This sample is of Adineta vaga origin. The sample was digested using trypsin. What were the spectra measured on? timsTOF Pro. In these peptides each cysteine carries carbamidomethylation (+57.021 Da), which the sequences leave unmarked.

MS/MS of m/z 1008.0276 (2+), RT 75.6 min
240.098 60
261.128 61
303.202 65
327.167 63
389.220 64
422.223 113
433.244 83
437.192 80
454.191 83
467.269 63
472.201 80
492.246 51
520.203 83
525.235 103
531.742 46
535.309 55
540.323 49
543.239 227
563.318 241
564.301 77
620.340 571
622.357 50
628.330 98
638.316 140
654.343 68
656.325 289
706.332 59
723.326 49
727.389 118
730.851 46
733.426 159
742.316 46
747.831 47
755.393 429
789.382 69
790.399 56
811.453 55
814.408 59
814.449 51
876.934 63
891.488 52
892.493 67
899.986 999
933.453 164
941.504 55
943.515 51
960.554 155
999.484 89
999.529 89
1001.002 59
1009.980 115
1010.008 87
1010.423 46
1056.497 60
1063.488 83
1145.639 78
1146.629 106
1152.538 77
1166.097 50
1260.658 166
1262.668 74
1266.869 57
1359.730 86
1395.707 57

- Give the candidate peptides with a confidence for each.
  ESPGTALVDGQNLLGPYVGK 99%

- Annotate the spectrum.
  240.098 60 ?
261.128 61 ?
303.202 65 y3
327.167 63 internal-PGTA
389.220 64 ?
422.223 113 ?
433.244 83 ?
437.192 80 ?
454.191 83 b5-18
467.269 63 ?
472.201 80 b5
492.246 51 ?
520.203 83 ?
525.235 103 b6-18
531.742 46 ?
535.309 55 ?
540.323 49 ?
543.239 227 b6
563.318 241 y5
564.301 77 ?
620.340 571 y6
622.357 50 ?
628.330 98 a7
638.316 140 b7-18
654.343 68 ?
656.325 289 b7
706.332 59 ?
723.326 49 ?
727.389 118 ?
730.851 46 ?
733.426 159 y7
742.316 46 ?
747.831 47 ?
755.393 429 b8
789.382 69 ?
790.399 56 ?
811.453 55 ?
814.408 59 ?
814.449 51 y16-17^2
876.934 63 ?
891.488 52 y18-17^2
892.493 67 ?
899.986 999 y18^2
933.453 164 ?
941.504 55 ?
943.515 51 y19^2
960.554 155 y9
999.484 89 ?
999.529 89 ?
1001.002 59 ?
1009.980 115 ?
1010.008 87 ?
1010.423 46 ?
1056.497 60 ?
1063.488 83 ?
1145.639 78 y11
1146.629 106 ?
1152.538 77 ?
1166.097 50 ?
1260.658 166 y12
1262.668 74 ?
1266.869 57 ?
1359.730 86 y13
1395.707 57 b14

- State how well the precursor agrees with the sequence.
  By calculation the m/z is 1008.0258, which means an error of +1.7 ppm.

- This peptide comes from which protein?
  EF-hand domain-containing protein (XAT740_LOCUS2979, A0A813SVR4, Adineta ricciae), residues 240 to 259 (not unique: other genes encoding it, 6).